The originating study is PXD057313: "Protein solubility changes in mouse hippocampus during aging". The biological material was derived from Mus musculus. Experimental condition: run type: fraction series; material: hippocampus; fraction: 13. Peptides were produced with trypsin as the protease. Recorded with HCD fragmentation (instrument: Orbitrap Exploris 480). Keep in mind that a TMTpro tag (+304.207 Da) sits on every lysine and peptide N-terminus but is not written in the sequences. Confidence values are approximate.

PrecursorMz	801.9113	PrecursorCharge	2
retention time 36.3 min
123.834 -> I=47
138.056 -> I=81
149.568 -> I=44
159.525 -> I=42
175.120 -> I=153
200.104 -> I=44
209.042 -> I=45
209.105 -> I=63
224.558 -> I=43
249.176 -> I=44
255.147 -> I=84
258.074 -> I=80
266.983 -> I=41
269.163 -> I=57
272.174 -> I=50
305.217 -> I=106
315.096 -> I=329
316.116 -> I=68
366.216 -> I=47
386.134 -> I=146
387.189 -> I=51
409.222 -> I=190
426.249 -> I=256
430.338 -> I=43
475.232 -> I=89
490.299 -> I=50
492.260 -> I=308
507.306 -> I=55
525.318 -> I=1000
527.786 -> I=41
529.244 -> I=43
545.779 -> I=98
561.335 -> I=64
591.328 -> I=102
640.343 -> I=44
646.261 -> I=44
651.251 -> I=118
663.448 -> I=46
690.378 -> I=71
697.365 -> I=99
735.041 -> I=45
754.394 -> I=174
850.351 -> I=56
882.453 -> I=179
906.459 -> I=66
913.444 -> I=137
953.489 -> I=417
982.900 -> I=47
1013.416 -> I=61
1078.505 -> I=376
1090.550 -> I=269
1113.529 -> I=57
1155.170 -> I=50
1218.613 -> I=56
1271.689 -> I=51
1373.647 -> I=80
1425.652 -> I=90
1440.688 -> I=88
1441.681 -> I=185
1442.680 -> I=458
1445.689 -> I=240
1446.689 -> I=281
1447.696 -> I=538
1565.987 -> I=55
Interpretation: GQAESEGDVPGPR (prob. 99%)
Theoretical neutral mass: 1601.7970 Da
Intensity explained: 33%
From protein: Cell growth regulator with EF hand domain protein 1 (Cgref1, Q8R1U2)
Protein's organism: Mus musculus
Neutral mass: 1601.808 Da
Order taken from the database: G1-Q2, S5-E6, P10-G11
Annotation: y5 525.318, b8 1078.505, y4 426.249, y4-NH3 409.222, y1 175.120, y9 913.444, whole tag 305.217, y7 697.365, y2-NH3 255.147, b4 690.378, b6 906.459, b3 561.335, y11 1113.529, b2 490.299, y2 272.174, y6 640.343